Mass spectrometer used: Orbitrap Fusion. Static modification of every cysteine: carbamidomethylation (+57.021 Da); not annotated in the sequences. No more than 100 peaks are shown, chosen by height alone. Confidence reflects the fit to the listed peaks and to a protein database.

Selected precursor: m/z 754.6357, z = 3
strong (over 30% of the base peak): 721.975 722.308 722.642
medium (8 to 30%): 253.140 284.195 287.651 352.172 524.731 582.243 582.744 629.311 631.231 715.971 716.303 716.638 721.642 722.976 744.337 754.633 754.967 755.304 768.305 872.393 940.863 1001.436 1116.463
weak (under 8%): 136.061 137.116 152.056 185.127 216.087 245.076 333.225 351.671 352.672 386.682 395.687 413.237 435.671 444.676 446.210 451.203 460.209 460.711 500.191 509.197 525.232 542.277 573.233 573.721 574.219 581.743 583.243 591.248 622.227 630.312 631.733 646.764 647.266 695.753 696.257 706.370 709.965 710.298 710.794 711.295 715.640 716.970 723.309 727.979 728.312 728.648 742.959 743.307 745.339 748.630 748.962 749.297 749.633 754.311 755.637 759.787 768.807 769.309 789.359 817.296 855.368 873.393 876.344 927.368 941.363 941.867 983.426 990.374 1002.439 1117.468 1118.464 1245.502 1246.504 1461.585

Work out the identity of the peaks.
m/z 185.127: y1
m/z 245.076: internal ED
m/z 253.140: b4²⁺
m/z 284.195: y2
m/z 287.651: b5-H3PO4²⁺
m/z 333.225: b2
m/z 352.172: b6-H3PO4²⁺
m/z 352.672: b6-H3PO4²⁺ M+1
m/z 395.687: b7-H3PO4²⁺
m/z 413.237: y3
m/z 435.671: b7-H2O²⁺
m/z 444.676: b7²⁺
m/z 460.209: b8-H3PO4²⁺
m/z 460.711: b8-H3PO4²⁺ M+1
m/z 500.191: b8-H2O²⁺
m/z 509.197: b8²⁺
m/z 524.731: b9-H3PO4²⁺
m/z 525.232: b9-H3PO4²⁺ M+1
m/z 542.277: y4
m/z 573.721: b9²⁺
m/z 574.219: b9²⁺ M+1
m/z 582.243: b10-H3PO4²⁺
m/z 582.744: b10-H3PO4²⁺ M+1
m/z 583.243: b10-H3PO4²⁺ M+2
m/z 622.227: b10-H2O²⁺
m/z 629.311: y5
m/z 630.312: y5 M+1
m/z 631.231: b10²⁺
m/z 631.733: b10²⁺ M+1
m/z 646.764: b11-H3PO4²⁺
m/z 647.266: b11-H3PO4²⁺ M+1
m/z 695.753: b11²⁺
m/z 696.257: b11²⁺ M+1
m/z 721.975: p-H3PO4³⁺
m/z 722.308: p-H3PO4³⁺ M+1
m/z 722.642: p-H3PO4³⁺ M+2
m/z 722.976: p-H3PO4³⁺ M+3
m/z 744.337: y6
m/z 745.339: y6 M+1
m/z 748.630: p-H2O³⁺
m/z 748.962: p-H2O³⁺ M+1
m/z 749.297: p-H2O³⁺ M+2
m/z 749.633: p-H2O³⁺ M+3
m/z 754.633: p³⁺
m/z 754.967: p³⁺ M+1
m/z 755.304: p³⁺ M+2
m/z 755.637: p³⁺ M+3
m/z 759.787: b12²⁺
m/z 768.305: b13-H3PO4²⁺
m/z 768.807: b13-H3PO4²⁺ M+1
m/z 769.309: b13-H3PO4²⁺ M+2
m/z 817.296: b13²⁺
m/z 855.368: y7-NH3
m/z 872.393: y7
m/z 873.393: y7 M+1
m/z 876.344: b15-H3PO4²⁺
m/z 940.863: b16-H3PO4²⁺
m/z 941.363: b16-H3PO4²⁺ M+1
m/z 941.867: b16-H3PO4²⁺ M+2
m/z 983.426: y8-H2O
m/z 1001.436: y8
m/z 1002.439: y8 M+1
m/z 1116.463: y9
m/z 1117.468: y9 M+1
m/z 1118.464: y9 M+2
m/z 1245.502: y10
m/z 1246.504: y10 M+1
m/z 1461.585: y12

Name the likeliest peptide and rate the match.
R[+10.0083]R[+10.0083]GDS[+79.9663]ESEEDEQDSEEVR[+10.0083] [very high, 98%]

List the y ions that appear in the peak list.
y1, y2, y3, y4, y5, y6, y7, y8, y9, y10 and y12.

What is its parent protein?
Splicing factor C9orf78 (C9orf78, Q9NZ63), residues 11 to 28.

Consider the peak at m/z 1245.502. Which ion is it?
m/z 1245.502 is y10: the last 10 residues (EDEQDSEEVR), charge 1+.

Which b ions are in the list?
b2, b4, b7, b8, b9, b10, b11, b12 and b13.